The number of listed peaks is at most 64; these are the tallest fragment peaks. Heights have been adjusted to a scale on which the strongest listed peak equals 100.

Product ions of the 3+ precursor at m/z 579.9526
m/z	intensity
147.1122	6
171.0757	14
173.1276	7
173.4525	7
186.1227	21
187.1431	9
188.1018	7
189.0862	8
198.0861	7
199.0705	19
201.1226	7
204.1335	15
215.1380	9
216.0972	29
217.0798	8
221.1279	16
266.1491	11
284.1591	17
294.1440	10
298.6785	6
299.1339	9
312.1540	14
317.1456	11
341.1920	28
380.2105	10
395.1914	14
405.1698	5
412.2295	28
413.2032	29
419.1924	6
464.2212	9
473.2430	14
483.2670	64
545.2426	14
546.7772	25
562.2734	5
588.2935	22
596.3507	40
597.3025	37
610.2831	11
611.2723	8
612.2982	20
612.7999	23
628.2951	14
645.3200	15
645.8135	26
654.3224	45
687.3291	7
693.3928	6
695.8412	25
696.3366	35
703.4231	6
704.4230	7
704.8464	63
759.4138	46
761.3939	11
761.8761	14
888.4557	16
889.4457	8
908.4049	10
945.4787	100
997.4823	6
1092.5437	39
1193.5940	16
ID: ESITNTFGEYLAAHGK
Certainty: 99%
Calculated mass: 1736.8370 Da; Precursor error: -0.6 ppm; Share of listed intensity explained: 79%; Protein: 2,3-bisphosphoglycerate-independent phosphoglycerate mutase (gpmI, C0CYP2); Location: 301-316; Observed mass: 1736.836 Da
Assigned peaks: y9 = 945.4787, y5 = 483.2670, y13++ = 704.8464, y7 = 759.4138, y12++ = 654.3224, y6 = 596.3507, y10 = 1092.5437, y11++ = 597.3025, y13-NH3++ = 696.3366, b4-H2O = 413.2032, internal TN = 216.0972, y4 = 412.2295, y3 = 341.1920, y12-NH3++ = 645.8135, y10++ = 546.7772, y13-H2O++ = 695.8412, y11-H2O++ = 588.2935, y2-H2O = 186.1227, b2-H2O = 199.0705, y11 = 1193.5940, y8 = 888.4557, y2 = 204.1335, y12-H2O++ = 645.3200, b6-H2O = 628.2951, y9++ = 473.2430, b3-H2O = 312.1540, internal TNT = 317.1456, y14++ = 761.3939, y7++ = 380.2105, internal TNT-H2O = 299.1339, internal IT-CO = 187.1431, internal IT = 215.1380, b2 = 217.0798, a2 = 189.0862, internal SI = 201.1226, internal SI-CO = 173.1276, internal TN-CO = 188.1018, internal TN-H2O = 198.0861, y6++ = 298.6785, y1 = 147.1122

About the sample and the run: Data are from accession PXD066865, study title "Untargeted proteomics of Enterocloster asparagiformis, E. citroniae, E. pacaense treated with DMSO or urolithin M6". Conditions of this sample: material: cell lysate; treatment: vehicle (DMSO); time: 4 h. Protease used: trypsin. Measured on Orbitrap Fusion.